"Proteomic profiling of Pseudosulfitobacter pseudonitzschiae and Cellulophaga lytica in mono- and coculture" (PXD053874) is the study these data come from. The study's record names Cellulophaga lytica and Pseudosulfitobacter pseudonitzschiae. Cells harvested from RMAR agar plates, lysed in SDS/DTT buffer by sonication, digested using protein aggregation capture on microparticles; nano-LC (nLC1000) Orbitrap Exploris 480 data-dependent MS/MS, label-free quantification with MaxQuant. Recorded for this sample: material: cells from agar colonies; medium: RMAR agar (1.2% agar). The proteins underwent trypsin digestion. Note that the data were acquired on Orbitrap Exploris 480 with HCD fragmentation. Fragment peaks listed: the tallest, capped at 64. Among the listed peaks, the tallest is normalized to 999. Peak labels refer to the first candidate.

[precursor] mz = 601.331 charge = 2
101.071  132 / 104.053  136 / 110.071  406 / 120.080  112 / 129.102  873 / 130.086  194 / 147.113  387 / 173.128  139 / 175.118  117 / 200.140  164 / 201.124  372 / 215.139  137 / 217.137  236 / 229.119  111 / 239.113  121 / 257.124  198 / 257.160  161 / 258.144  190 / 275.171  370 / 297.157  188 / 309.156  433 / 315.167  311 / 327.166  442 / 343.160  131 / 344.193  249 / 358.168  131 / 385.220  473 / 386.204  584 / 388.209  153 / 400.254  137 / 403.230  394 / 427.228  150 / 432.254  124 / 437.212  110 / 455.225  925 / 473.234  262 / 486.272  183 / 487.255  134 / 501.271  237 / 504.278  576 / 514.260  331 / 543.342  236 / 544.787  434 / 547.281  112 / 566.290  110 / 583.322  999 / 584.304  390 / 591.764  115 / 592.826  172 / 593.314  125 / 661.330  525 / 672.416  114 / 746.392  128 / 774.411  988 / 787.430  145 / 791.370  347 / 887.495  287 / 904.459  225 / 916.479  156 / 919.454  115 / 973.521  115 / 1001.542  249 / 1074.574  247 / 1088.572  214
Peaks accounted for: 147.11 is y1 | 432.25 is y3 | 547.28 is y4 | 661.33 is y5 | 774.41 is y6 | 887.50 is y7 | 1001.54 is y8 | 501.27 is y8²⁺ | 1088.57 is y9 | 544.79 is y9²⁺ | 201.12 is b2 | 315.17 is b3 | 129.10 is y1-H2O | 130.09 is y1-NH3 | 258.14 is y2-H2O | 297.16 is b3-H2O | 173.13 is a2 | 592.83 is precursor-NH3²⁺ | 343.16 is int(LND)
Peptide: LSNILNDREK (near certain, 99%)
Modified residues: none | Molecular formula: C50H88N16O18 | Explained intensity: 35% | From protein: histidine kinase (Celly_0422, F0RID1) | Precursor neutral mass: 1200.647 Da | Stretches of unproven order: R8-E9